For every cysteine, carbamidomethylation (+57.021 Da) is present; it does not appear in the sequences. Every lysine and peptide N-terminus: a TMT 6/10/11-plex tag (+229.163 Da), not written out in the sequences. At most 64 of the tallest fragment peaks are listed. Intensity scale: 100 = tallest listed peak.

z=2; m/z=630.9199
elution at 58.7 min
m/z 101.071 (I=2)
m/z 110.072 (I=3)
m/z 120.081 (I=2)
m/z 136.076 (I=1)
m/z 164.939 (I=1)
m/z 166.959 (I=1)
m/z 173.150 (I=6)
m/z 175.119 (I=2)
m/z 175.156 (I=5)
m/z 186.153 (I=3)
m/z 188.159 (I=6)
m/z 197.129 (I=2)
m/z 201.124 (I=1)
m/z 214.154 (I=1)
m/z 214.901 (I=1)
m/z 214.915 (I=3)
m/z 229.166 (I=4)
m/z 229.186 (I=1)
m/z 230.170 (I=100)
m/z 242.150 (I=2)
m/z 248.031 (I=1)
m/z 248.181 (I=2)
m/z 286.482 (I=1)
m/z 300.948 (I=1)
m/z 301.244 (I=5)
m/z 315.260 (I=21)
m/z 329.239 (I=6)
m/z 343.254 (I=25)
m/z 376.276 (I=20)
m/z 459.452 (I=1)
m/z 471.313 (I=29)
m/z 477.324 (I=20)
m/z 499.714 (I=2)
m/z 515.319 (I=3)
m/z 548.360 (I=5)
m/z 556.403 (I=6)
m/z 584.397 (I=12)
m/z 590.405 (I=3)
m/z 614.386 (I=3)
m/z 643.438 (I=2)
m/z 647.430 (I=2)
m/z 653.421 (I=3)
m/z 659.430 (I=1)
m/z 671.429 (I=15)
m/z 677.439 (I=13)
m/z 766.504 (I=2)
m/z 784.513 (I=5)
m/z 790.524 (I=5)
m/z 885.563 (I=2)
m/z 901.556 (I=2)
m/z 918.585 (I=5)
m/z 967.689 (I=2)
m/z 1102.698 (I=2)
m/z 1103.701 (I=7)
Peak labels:
101.071: Imm-Q
201.124: internal-IS
214.154: internal-QI-CO
230.170: cleaved tag
242.150: internal-QI
315.260: a_1+
343.254: b_1+
376.276: y_1+
471.313: b_2+
477.324: y_2+
556.403: a_3+
584.397: b_3+
590.405: y_3+
643.438: a_4+
653.421: b_4-H2O+
659.430: y_4-H2O+
671.429: b_4+
677.439: y_4+
766.504: b_5-H2O+
784.513: b_5+
790.524: y_5+
885.563: b_6+
901.556: y_6-NH3+
918.585: y_6+
Proposed sequence: IQISITK (confidence 99%)
Modified residues: only the fixed ones | Theoretical neutral mass: 1259.8219 Da | Precursor error: +2.7 ppm | Matched intensity: 78% | Backbone bonds with an ion: 6 of 6 | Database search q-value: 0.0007 | Organism: Mus musculus | Precursor neutral mass: 1259.825 Da

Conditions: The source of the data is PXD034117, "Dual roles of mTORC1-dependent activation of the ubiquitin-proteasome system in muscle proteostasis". Sample species: Mus musculus. The sample: material: skeletal muscle. Digestion enzyme: trypsin. Source instrument: Q Exactive HF.